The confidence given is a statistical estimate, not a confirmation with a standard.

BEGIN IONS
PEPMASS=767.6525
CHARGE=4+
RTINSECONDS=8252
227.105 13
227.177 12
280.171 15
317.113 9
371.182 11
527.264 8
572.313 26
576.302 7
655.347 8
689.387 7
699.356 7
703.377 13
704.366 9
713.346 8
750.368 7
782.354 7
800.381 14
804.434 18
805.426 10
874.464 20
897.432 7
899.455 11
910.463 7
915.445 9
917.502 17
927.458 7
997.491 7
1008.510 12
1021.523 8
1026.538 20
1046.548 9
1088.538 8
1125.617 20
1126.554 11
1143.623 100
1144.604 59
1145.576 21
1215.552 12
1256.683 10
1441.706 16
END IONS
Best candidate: LLPDHTYSVVSGGDPLC[+57.0215]IPELTWEQLK 0.90
Elemental formula: C139H215N33O43S | Theoretical neutral mass: 3066.5372 Da | Backbone bonds with an ion: 12 of 26 | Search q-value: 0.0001 | Protein match: Presequence protease, mitochondrial (PITRM1, Q5JRX3) | Precursor neutral mass: 3066.581 Da | Order taken from the database: D4-S8, S11-D14, P15-C17, W23-K27
Fragment ions: 703.377 = y5; 804.434 = y6 +T; 917.502 = y7 +L; 1046.548 = y8 +E; 1143.623 = y9 +P; 572.313 = y9^2; 1256.683 = y10 +I; 1021.523 = y18^2; 915.445 = y24^3; 227.177 = b2 +LL; 927.458 = b8; 1026.538 = b9 +V; 1125.617 = b10 +V; 1441.706 = b14; 805.426 = y13-17^2; 1008.510 = b9-18; 897.432 = b17-18^2; 227.105 = PE internal; 317.113 = SGGD internal

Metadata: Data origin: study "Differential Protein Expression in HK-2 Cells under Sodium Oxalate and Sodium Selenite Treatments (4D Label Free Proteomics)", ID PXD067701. The sample originates from Homo sapiens. Sample conditions: strain: HK-2; material: cells; treatment: sodium oxalate. The peptides result from digestion with trypsin. Precursors were fragmented using HCD; instrument: Q Exactive.